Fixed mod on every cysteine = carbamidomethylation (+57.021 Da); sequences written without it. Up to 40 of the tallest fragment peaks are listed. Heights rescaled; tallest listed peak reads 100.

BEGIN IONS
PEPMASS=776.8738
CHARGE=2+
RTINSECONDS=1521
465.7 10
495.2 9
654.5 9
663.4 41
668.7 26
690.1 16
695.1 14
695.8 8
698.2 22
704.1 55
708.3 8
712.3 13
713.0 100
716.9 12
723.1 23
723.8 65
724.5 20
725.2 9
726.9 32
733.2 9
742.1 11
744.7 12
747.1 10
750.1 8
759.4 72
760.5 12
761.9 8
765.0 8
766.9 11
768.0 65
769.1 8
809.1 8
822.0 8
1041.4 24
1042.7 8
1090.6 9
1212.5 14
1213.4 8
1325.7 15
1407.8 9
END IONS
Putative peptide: KVLGNPSNEEMNAK with a sodium ion in place of a proton (+21.982 Da) (unlocalised)
Assignment confidence: fairly high, 90%
Source protein: Myosin light chain 1/3, skeletal muscle isoform (Myl1, P05977); Species: Mus musculus
Fragment annotation: 1041.4 y9, 1212.5 y11, 1325.7 y12, 663.4 y12^2, 713.0 y13^2, 1090.6 b10, 654.5 y12-H2O^2, 495.2 b5-NH3, 704.1 b13^2 or y13-H2O^2, 768.0 precursor-H2O^2, 1213.4 y11+i

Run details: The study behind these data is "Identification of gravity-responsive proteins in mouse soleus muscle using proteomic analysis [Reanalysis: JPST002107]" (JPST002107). Material from Mus musculus was analysed. For digestion, trypsin was used. The spectra were recorded on LTQ Orbitrap Elite. Fragment tolerance: 0.5 m/z.